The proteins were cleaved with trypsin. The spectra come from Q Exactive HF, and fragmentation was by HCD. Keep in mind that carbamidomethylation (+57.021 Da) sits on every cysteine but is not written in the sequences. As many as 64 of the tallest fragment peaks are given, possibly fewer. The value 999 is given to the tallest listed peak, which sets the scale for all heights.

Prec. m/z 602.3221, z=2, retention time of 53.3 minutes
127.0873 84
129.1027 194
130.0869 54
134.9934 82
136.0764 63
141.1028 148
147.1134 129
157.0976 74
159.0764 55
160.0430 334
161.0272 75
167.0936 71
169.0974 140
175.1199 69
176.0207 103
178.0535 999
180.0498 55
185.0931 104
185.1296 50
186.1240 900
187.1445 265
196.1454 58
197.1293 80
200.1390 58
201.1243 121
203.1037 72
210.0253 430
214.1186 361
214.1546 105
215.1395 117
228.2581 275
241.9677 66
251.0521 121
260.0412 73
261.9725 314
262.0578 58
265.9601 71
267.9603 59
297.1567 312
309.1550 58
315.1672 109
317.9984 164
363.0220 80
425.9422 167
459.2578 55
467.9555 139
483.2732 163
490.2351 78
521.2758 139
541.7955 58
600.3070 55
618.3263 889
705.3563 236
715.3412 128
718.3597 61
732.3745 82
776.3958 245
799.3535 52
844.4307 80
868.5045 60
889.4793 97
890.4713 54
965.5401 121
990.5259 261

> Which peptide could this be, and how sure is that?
{"NVTLASPPNYK": 0.99}

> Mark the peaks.
129.1027 [y1-H2O], 130.0869 [y1-NH3], 136.0764 [imm(Y)], 147.1134 [y1], 186.1240 [a2], 214.1186 [b2], 297.1567 [b3-H2O], 309.1550 [int(PPN)], 315.1672 [b3], 521.2758 [y4], 618.3263 [y5], 705.3563 [y6], 776.3958 [y7], 889.4793 [y8], 990.5259 [y9]

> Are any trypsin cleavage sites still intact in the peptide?
It has none.

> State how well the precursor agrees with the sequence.
The theoretical m/z is 602.3220, which gives an error of +0.1 ppm.

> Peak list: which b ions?
b2 and b3.